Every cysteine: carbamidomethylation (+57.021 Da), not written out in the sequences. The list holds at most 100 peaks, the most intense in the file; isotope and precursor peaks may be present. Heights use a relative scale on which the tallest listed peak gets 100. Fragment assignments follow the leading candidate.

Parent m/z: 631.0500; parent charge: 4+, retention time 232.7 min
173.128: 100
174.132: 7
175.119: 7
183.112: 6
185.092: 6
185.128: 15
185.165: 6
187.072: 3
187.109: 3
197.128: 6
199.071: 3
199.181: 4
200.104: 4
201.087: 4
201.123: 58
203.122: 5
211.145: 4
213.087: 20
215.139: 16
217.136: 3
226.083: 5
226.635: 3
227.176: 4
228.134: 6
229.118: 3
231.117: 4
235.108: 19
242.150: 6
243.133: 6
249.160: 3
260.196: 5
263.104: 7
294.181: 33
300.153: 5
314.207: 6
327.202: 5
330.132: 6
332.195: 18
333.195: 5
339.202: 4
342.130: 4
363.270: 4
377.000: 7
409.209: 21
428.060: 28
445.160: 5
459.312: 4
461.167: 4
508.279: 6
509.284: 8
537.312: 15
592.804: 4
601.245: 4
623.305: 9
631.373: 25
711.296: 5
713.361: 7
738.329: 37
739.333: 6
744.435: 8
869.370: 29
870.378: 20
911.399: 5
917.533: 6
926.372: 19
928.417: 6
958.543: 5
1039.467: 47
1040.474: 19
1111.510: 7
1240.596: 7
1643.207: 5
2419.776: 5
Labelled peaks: 294.181: y2 | 409.209: y3 | 508.279: y4 | 623.305: y5 | 738.329: y6 | 869.370: y7 | 1039.467: y9 | 201.123: b2 | 314.207: b3 | 1111.510: b11 | 183.112: b2-H2O | 173.128: a2 | 187.072: int. AD | 200.104: int. AQ | 215.139: int. IE-CO | 235.108: int. DF-CO | 242.150: int. QI | 243.133: int. IE | 263.104: int. DF | 300.153: int. IEG | 330.132: int. DDV | 461.167: int. MDDV | 174.132: a2 isotope | 509.284: y4 isotope | 739.333: y6 isotope | 870.378: y7 isotope | 1040.474: y9 isotope
Proposed peptide: TVLSANADHMAQIEGLMDDVDFK as its M+1 isotope
Conf.: high
Mods: none
Chemical formula: C107H170N28O38S2
Matched intensity: 60%
Bond coverage: 10 of 22
Protein: Hypoxia up-regulated protein 1 (HYOU1, Q9Y4L1)
Precursor neutral mass: 2520.171 Da (M+1 peak)
Residues whose order the peaks leave open: T1-V2, S4-A11, Q12-E14, G15-L16, F22-K23

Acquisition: The origin of the sample is Homo sapiens. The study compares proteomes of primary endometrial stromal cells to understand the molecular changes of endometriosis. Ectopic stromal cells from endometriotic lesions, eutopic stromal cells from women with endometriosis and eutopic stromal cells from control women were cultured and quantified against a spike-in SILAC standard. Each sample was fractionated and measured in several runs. Sample details: material: eutopic endometrial stromal cells; method: SILAC spike-in standard, Q Exactive LC-MS/MS. Enzymatic digestion was performed using trypsin. Peptide fragmentation: HCD.